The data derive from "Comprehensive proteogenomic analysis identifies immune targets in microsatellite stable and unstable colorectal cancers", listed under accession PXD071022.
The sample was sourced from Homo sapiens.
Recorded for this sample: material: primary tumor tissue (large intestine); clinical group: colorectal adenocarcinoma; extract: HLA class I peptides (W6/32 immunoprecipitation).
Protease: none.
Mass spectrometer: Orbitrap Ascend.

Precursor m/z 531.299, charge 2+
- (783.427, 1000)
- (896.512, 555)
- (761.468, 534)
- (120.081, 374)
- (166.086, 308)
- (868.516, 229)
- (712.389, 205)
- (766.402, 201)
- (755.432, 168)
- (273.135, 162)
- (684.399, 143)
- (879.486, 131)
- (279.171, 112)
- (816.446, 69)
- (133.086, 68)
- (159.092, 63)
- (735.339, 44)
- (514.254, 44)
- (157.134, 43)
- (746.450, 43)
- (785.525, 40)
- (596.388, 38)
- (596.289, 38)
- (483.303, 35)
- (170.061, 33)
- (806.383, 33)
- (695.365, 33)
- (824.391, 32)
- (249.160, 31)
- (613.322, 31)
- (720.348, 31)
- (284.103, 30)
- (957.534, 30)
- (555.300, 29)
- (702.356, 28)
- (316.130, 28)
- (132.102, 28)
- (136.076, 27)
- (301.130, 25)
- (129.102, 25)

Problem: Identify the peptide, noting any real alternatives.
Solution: NWGRVVALF [very high, 99%]

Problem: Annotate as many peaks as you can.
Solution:
783.427  b7
896.512  b8
761.468  y7
120.081  F immonium
166.086  y1
868.516  a8
712.389  b6
766.402  b7-NH3
755.432  a7
273.135  a2
684.399  a6
879.486  b8-NH3
279.171  y2
159.092  W immonium
514.254  b4
596.289  b5-NH3
695.365  b6-NH3
613.322  b5
284.103  b2-NH3
301.130  b2

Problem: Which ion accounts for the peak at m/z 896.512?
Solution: That's b8 at m/z 896.512, in other words the first 8 residues (NWGRVVAL), charge 1+.

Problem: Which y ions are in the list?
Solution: y1, y2 and y7.